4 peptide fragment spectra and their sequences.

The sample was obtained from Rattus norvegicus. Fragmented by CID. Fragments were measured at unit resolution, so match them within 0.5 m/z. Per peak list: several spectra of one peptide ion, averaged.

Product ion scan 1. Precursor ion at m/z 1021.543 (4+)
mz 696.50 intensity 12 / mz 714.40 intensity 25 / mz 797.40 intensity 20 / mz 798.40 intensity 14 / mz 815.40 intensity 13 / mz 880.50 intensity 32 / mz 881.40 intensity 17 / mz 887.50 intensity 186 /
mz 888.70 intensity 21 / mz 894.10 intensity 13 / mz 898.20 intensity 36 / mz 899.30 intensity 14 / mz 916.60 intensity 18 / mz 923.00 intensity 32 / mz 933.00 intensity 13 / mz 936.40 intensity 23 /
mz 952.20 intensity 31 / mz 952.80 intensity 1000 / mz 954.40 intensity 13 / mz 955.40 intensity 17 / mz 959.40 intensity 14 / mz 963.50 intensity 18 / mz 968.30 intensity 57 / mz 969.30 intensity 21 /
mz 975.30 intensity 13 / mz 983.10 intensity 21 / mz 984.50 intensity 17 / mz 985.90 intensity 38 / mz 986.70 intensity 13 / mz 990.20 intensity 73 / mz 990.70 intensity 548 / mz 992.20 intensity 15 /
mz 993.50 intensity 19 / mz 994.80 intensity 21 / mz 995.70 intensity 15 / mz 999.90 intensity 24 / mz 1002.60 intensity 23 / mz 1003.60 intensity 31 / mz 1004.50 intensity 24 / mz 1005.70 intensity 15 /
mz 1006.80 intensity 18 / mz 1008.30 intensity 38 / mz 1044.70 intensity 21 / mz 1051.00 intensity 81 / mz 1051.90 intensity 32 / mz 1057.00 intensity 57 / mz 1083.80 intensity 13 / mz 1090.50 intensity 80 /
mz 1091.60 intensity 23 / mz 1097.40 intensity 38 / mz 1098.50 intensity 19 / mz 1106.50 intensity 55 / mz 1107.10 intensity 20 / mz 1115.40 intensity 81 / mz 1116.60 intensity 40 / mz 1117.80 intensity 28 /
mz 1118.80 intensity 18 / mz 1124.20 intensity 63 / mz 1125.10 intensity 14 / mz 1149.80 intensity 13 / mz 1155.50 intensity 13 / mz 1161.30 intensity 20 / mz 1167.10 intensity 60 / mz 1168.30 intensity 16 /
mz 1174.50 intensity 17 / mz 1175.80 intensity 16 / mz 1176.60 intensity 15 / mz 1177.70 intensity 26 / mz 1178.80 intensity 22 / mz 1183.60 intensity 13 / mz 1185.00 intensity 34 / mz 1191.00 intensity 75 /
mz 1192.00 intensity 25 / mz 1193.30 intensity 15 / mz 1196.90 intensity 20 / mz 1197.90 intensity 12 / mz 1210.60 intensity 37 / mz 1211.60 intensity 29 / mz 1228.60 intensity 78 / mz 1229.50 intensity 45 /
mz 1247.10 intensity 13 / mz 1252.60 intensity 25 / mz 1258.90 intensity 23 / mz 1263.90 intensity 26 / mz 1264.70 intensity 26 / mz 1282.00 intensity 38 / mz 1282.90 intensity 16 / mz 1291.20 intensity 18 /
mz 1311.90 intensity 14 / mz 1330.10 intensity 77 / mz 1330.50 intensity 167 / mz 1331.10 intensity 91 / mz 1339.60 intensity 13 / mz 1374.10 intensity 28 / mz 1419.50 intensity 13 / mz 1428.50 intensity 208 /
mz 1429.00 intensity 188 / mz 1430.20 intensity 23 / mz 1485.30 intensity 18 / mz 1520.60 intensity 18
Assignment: ITWLAETTQALPVPAVC(cam)VTYEHLITKPVLGKDEDFK
Posterior probability: 90%
Competing matches: none close
Matched intensity: 38%
Identified fragments:
952.80 y25+++
1428.50 y25++
887.50 y23+++
1330.50 y23++
1115.40 b10
1090.50 y29+++
1228.60 b11
1229.50 b11 isotope
1210.60 b11-H2O
714.40 b6

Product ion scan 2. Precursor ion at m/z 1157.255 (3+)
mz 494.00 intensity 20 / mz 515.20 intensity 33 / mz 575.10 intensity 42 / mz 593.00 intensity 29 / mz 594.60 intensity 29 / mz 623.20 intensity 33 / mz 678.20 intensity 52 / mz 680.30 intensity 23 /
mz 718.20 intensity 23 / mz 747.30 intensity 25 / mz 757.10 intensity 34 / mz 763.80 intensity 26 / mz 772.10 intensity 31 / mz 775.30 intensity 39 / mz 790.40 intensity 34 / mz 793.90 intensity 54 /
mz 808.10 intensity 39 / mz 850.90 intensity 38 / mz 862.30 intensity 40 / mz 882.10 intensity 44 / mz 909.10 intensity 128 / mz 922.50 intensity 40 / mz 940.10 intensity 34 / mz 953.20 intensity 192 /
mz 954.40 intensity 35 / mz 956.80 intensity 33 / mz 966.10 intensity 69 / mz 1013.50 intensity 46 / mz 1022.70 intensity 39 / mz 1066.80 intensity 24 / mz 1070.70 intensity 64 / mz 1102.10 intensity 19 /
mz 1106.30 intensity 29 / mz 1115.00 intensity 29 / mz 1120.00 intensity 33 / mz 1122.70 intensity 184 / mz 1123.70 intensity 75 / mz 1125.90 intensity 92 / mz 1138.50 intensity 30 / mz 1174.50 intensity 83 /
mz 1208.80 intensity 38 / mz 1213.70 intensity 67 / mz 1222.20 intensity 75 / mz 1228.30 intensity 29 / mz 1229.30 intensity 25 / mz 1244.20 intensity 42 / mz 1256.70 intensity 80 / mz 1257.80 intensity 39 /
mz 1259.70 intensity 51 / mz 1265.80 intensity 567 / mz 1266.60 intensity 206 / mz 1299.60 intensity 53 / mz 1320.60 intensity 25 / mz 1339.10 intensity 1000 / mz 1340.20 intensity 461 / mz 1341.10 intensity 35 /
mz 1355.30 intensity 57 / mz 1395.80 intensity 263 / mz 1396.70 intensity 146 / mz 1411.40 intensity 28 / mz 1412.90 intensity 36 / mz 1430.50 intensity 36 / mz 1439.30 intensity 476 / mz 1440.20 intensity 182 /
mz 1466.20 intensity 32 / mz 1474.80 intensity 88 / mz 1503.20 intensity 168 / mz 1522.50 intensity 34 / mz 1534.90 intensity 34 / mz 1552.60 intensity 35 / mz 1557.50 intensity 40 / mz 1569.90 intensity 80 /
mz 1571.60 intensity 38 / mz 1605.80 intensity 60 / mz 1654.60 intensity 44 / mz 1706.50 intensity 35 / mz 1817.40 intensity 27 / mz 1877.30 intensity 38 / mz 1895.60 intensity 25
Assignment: LFGFGASIFSQASNLISTAGQQGPHPQTGPAAPSK
Posterior probability: 90%
Competing matches: none close
Matched intensity: 46%
Identified fragments:
1339.10 y27++
1265.80 y26++
1439.30 y29++
1395.80 y28++
1122.70 y23++
1503.20 y31++
909.10 y19++
1474.80 y30++
1256.70 y26-H2O++
1222.20 y25++
922.50 b9-H2O
1534.90 b31++
680.30 b7

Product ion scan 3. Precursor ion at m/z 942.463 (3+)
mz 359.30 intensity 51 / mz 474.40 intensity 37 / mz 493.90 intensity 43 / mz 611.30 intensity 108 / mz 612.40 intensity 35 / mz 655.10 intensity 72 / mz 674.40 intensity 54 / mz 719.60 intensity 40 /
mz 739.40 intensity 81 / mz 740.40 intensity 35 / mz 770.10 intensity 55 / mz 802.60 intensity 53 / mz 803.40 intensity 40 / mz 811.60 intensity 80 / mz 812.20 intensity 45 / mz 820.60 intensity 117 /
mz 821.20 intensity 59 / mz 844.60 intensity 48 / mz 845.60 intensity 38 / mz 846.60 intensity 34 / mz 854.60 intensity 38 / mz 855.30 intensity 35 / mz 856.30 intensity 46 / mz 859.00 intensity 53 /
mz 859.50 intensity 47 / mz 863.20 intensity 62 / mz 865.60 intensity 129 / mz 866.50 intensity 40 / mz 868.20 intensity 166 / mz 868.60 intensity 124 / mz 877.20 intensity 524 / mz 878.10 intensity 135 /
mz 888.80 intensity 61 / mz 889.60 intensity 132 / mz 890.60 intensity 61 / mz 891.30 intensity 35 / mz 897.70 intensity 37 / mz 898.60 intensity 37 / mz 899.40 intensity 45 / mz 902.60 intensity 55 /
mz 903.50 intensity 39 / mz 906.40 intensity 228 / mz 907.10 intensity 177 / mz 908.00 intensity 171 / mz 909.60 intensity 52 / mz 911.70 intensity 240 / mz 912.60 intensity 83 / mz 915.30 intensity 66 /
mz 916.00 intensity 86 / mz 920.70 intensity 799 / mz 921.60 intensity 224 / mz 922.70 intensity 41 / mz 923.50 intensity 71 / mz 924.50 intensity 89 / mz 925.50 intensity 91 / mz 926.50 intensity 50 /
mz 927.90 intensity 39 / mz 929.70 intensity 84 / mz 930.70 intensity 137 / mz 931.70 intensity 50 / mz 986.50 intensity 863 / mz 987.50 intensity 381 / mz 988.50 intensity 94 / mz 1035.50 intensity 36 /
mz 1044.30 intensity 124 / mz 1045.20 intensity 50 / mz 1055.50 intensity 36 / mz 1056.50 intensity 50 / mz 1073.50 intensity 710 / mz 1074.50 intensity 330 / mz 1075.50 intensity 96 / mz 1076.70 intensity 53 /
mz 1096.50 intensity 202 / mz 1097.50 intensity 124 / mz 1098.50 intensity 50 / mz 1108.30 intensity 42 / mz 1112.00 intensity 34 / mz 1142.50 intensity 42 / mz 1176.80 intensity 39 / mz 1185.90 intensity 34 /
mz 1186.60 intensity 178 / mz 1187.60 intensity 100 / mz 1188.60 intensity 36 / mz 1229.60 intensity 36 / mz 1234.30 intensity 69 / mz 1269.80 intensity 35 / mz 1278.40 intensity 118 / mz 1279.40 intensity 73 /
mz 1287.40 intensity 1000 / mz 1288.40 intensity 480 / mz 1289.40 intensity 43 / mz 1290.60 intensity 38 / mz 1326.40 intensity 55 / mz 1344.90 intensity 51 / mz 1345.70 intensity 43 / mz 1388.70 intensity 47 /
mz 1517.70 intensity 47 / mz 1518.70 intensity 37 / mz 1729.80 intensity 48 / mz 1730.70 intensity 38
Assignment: HDPNFKPLFPDETTLSPSQAEDLAR
Posterior probability: 99%
Competing matches: none close
Matched intensity: 60%
Identified fragments:
1287.40 y23++
986.50 y9
920.70 b16++
1073.50 y10
877.20 b15++
987.50 y9 isotope
1074.50 y10 isotope
911.70 b16-H2O++
1096.50 b9
1186.60 y11
868.20 b15-H2O++
889.60 y8
865.60 y16++
1097.50 b9 isotope
1044.30 y19++
820.60 b14++
611.30 b5
1187.60 y11 isotope
739.40 b6
1234.30 b22++
890.60 y8 isotope
770.10 b13++
674.40 y6
359.30 y3
1056.50 y10-NH3
1729.80 y16
1517.70 y14
1388.70 y13
1108.30 y20++
1730.70 y16 isotope
1518.70 y14 isotope
474.40 y4
1055.50 y10-H2O
612.40 b5 isotope
740.40 b6 isotope
1112.00 b20++

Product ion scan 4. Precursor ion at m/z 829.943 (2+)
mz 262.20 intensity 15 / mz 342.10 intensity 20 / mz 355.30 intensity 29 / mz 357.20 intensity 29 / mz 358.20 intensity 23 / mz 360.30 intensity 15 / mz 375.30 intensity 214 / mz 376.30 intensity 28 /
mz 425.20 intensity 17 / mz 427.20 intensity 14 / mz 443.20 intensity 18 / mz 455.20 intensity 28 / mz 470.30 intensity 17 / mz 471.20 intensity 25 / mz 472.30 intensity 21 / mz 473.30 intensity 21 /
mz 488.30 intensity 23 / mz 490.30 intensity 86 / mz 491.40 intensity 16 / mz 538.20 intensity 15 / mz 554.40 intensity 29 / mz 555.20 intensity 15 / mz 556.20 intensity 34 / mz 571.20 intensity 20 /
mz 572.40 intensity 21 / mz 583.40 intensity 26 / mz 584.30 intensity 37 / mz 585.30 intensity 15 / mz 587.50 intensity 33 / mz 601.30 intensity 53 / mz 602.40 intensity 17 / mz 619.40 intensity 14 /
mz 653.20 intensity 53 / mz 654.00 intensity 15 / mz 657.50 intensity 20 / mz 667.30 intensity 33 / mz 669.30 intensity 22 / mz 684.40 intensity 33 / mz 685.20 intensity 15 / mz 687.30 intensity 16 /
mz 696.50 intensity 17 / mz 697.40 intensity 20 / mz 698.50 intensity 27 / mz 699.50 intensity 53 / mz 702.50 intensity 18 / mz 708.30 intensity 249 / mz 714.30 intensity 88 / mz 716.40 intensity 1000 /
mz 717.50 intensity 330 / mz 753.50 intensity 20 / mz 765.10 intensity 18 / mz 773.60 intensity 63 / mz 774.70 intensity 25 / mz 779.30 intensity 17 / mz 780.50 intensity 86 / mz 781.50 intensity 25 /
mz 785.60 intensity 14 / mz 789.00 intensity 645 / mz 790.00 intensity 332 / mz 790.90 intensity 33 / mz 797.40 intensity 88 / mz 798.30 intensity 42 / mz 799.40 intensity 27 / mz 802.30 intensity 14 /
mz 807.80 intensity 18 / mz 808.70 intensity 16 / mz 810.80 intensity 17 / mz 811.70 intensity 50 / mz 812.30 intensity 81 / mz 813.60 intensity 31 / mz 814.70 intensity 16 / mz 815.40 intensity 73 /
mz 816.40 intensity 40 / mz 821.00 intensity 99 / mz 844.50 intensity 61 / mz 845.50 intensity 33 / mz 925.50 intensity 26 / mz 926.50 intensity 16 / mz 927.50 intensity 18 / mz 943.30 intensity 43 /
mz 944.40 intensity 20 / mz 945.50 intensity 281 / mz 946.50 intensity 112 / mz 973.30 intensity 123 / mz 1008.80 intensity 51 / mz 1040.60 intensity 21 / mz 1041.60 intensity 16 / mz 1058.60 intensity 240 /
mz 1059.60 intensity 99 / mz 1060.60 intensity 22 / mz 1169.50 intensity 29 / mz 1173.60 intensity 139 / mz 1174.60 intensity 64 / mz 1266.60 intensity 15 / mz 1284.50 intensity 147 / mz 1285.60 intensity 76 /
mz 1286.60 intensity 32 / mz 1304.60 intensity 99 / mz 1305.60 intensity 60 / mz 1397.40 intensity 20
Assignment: LLQMDLTKPEDISR
Posterior probability: 99%
Competing matches: none close
Matched intensity: 54%
Identified fragments:
716.40 y6
717.50 y6 isotope
945.50 y8
1058.60 y9
375.30 y3
1173.60 y10
946.50 y8 isotope
821.00 p-H2O++
1304.60 y11
1059.60 y9 isotope
714.30 b6
797.40 b7-H2O
490.30 y4
815.40 b7
1174.60 y10 isotope
773.60 y13++
844.50 y7
1305.60 y11 isotope
798.30 b7-H2O isotope
816.40 b7 isotope
584.30 b5-NH3
587.50 y10++
845.50 y7 isotope
1169.50 b10
355.30 b3
357.20 y3-H2O
376.30 y3 isotope
583.40 b5-H2O
925.50 b8-H2O
697.40 b6-NH3
491.40 y4 isotope
262.20 y2
585.30 b5-NH3 isotope